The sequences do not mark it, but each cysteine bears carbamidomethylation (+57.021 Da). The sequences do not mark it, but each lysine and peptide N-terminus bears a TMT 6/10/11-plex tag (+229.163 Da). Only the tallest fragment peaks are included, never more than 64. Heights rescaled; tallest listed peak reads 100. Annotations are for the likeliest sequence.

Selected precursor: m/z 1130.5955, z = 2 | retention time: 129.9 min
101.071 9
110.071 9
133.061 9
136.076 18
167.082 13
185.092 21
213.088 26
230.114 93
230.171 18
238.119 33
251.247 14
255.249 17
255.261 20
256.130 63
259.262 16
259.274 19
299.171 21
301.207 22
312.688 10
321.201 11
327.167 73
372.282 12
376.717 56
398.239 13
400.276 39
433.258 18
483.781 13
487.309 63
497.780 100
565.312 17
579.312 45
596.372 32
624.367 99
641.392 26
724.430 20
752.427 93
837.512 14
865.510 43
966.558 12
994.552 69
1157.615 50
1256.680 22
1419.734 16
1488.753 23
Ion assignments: 624.367 (b4+), 230.114 (y2+), 752.427 (b5+), 327.167 (internal PSAA), 994.552 (b7+), 256.130 (internal PSA), 487.309 (b3+), 1157.615 (b8+), 865.510 (b6+), 400.276 (b2+), 238.119 (internal PSA-H2O), 596.372 (a4+), 213.088 (y2-NH3+), 1256.680 (b9+), 301.207 (b1+), 185.092 (internal PS), 724.430 (a5+), 230.171 (intact tag), 136.076 (immonium Y), 837.512 (a6+), 167.082 (internal PS-H2O), 966.558 (a7+), 372.282 (a2+), 110.071 (immonium H), 133.061 (y1+), 101.071 (immonium Q)
ID: AVSHQLEYVYSVPSAAVPN (99%)
Modifications: only the fixed ones
Formula: C100[13C]4H159N24[15N]O31
Calculated mass: 2259.1738 Da
Matched intensity: 68%
From protein: Uncharacterized protein (MGAL_10B060635, A0A8B6GB76)
Residues: 138-156
Protein's organism: Mytilus galloprovincialis

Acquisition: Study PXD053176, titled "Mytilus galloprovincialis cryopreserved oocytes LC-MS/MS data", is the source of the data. Sample organism: Mytilus galloprovincialis. The peptides come from proteins digested with trypsin. Data acquired on LTQ Orbitrap Elite.